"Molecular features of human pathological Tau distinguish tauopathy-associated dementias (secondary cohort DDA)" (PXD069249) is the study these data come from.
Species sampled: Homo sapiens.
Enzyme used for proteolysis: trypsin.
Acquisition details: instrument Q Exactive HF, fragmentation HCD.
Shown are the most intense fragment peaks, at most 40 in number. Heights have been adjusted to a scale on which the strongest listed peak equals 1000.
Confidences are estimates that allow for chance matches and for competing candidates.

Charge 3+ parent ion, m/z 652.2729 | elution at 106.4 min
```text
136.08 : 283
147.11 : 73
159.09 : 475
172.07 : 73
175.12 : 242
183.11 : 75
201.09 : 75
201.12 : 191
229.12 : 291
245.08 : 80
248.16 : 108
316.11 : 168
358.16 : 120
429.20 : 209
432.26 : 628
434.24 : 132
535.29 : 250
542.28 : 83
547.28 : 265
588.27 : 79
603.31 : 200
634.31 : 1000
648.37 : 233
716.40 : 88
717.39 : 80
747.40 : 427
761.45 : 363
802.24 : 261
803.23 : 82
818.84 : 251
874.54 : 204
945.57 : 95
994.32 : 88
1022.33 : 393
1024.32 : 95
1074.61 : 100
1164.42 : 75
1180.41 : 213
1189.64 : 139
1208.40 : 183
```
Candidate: NGFDQCDYGWLSDASVR plus a sodium ion in place of a proton (+21.982 Da), site not determined
Estimated confidence: 90%
Source protein: Versican core protein (VCAN, P13611); Position in protein: 289-305; Protein's organism: Homo sapiens
Peaks accounted for:
175.12 → y1+
432.26 → y4+
547.28 → y5+
634.31 → y6+
747.40 → y7+
818.84 → y14++
172.07 → b2+
802.24 → b7+
1022.33 → b9+
1208.40 → b10+
1180.41 → a10+
183.11 → int LS-H2O
201.12 → int LS
136.08 → Y immonium
159.09 → W immonium